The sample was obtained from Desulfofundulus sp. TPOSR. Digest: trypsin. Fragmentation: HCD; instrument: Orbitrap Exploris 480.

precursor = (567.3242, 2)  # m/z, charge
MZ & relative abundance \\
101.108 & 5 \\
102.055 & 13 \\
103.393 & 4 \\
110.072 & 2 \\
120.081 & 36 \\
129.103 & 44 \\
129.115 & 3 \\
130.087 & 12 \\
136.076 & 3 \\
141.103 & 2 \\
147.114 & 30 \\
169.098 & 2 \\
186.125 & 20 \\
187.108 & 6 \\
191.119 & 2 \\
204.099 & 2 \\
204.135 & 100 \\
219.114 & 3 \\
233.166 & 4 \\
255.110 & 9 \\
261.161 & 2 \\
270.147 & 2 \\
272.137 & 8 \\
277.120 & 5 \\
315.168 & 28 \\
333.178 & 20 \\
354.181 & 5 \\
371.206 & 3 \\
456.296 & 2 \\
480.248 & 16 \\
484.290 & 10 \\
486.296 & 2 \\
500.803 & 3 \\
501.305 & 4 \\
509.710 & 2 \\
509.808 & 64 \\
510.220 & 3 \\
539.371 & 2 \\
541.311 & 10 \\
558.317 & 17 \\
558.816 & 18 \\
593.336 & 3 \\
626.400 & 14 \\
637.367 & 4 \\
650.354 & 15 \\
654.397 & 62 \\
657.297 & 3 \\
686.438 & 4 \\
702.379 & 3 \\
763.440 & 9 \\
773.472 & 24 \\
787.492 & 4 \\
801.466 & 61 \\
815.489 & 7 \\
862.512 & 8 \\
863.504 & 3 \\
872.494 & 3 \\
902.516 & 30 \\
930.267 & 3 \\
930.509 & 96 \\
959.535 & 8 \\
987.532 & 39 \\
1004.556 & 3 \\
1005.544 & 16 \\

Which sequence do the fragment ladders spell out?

Precursor: m/z 567.3242; charge: 2+; neutral mass: 1132.634 Da.

With water plus a proton (19.018) as the starting point, the y ladder from the C-terminus reads:
y1 147.114: +128.096 = K
y2 204.135: +57.021 = G
y3 333.178: +129.043 = E
y4 480.248: +147.070 = F
y5 593.336: +113.088 = L/I
y6 650.354: +57.018 = G
y7 763.440: +113.086 = L/I
y8 862.512: +99.072 = V
The gap from the last y ion to the whole peptide (MH+) is 271.13, which corresponds to perhaps D + R (order unknown)

b series, read from the N-terminus, beginning at a proton (1.007):
b2 272.137: +271.130 = perhaps D + R (order unknown)
b3 371.206: +99.069 = V
b4 484.290: +113.084 = L/I
b5 541.311: +57.021 = G
b6 654.397: +113.086 = L/I
b7 801.466: +147.069 = F
b8 930.509: +129.043 = E
b9 987.532: +57.023 = G
Subtract the last b ion from the whole peptide (MH+, less water): 128.10 = K

Reading, N- to C-terminus: [271.130]VLGLFEGK (unresolved stretches are given as masses). L is written for L/I.

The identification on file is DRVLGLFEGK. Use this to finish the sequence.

271.130 Da is DR, whose residues add up to 271.128.
Whole peptide: calculated 1132.624 Da, measured 1132.634.

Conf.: confident, 99%
Fragment annotation:
| m/z | ion |
|---|---|
| 101.108 | imm(K) |
| 102.055 | imm(E) |
| 120.081 | imm(F) |
| 129.103 | y1-H2O |
| 129.115 | imm(R) |
| 130.087 | y1-NH3 |
| 147.114 | y1 |
| 186.125 | y2-H2O |
| 187.108 | y2-NH3 |
| 204.135 | y2 |
| 233.166 | internal LF-CO |
| 255.110 | b2-NH3 |
| 261.161 | internal LF |
| 272.137 | b2 |
| 277.120 | internal FE |
| 315.168 | y3-H2O |
| 333.178 | y3 |
| 354.181 | b3-NH3 |
| 371.206 | b3 |
| 456.296 | a4 |
| 480.248 | y4 |
| 484.290 | b4 |
| 500.803 | y9-H2O^2+ |
| 501.305 | y9-H2O^2+ iso1 |
| 509.808 | y9^2+ |
| 541.311 | b5 |
| 558.317 | precursor-H2O^2+ |
| 558.816 | precursor-H2O^2+ iso1 |
| 593.336 | y5 |
| 626.400 | a6 |
| 637.367 | b6-NH3 |
| 650.354 | y6 |
| 654.397 | b6 |
| 763.440 | y7 |
| 773.472 | a7 |
| 801.466 | b7 |
| 862.512 | y8 |
| 902.516 | a8 |
| 930.509 | b8 |
| 959.535 | a9 |
| 987.532 | b9 |